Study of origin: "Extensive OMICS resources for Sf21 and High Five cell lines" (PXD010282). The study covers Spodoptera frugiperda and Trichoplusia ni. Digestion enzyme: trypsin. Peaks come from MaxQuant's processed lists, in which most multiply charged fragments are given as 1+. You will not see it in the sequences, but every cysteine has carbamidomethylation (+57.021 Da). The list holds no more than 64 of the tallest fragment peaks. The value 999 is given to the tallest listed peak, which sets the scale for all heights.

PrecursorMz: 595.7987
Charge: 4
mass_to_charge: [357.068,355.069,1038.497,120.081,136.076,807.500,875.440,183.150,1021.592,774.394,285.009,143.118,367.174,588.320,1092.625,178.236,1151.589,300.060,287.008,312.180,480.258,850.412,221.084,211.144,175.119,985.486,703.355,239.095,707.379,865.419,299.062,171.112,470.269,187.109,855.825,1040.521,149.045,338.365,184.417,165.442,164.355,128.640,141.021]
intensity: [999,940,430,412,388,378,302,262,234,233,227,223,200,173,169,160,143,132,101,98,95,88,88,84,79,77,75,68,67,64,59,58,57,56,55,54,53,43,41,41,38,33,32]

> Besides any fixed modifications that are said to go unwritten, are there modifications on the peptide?
Negative.

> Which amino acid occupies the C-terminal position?
Arginine (R)

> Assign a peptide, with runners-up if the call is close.
TQHIINYDFPLYTADYIHR (confidence 99%)

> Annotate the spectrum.
120.081 imm(F) | 136.076 imm(Y) | 175.119 y1 | 312.180 y2 | 367.174 b3 | 480.258 b4 | 588.320 y4 | 703.355 y5 | 707.379 b6 | 774.394 y6 | 875.440 y7 | 985.486 b8 | 1038.497 y8 | 1151.589 y9

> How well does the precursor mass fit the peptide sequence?
+0.4 ppm, based on a calculated m/z of 595.7985.